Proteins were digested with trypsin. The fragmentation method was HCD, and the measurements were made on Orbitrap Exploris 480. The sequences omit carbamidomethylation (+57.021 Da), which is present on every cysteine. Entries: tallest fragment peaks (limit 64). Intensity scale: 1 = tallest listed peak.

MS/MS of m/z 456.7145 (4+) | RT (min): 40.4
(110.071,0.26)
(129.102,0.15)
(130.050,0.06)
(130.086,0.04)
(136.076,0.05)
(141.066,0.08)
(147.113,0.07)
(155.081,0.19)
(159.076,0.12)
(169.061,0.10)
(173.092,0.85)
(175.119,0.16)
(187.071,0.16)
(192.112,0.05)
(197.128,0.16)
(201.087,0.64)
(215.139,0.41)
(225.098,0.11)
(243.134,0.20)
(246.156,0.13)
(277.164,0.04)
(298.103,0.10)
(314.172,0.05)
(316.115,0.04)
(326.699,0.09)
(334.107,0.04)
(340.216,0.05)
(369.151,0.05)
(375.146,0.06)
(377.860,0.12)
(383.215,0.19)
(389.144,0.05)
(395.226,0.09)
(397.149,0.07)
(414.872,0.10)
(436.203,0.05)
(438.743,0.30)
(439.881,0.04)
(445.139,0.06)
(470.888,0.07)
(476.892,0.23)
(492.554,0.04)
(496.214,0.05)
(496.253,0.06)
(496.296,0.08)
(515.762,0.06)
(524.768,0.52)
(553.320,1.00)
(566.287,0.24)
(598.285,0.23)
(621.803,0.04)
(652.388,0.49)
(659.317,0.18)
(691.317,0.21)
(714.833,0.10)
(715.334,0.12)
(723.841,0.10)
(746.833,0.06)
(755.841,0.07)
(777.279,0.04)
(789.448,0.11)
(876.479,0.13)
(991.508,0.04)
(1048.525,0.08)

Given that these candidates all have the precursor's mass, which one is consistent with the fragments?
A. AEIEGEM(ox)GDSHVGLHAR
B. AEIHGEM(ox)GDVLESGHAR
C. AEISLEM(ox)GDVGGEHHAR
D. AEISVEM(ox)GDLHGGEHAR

AEIEGEM(ox)GDSHVGLHAR, option A. How many b and y ions match? 22 for A, 7 for B, 7 for C and 7 for D.

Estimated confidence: secure
Assignments:
mz,ion
110.071,Imm-H
159.076,internal-EG-CO
169.061,internal-EG-H2O
173.092,a2
175.119,y1
187.071,internal-EG
192.112,y3 2+
201.087,b2
215.139,internal-EI-CO
225.098,internal-SH
243.134,internal-EI
246.156,y2
277.164,y5 2+
298.103,internal-EGE-H2O
314.172,b3
316.115,internal-EGE
326.699,y6 2+
334.107,internal-GEM(ox)
383.215,y3
395.226,y7 2+
397.149,internal-GDSH
438.743,y8 2+
496.253,y9 2+
496.296,y4
515.762,y10-H2O 2+
524.768,y10 2+
553.320,y5
566.287,y11-CH4SO 2+
598.285,y11 2+
652.388,y6
659.317,y13-CH4SO 2+
691.317,y13 2+
723.841,y14-CH4SO 2+
746.833,y14-H2O 2+
755.841,y14 2+
789.448,y7
876.479,y8
991.508,y9
1048.525,y10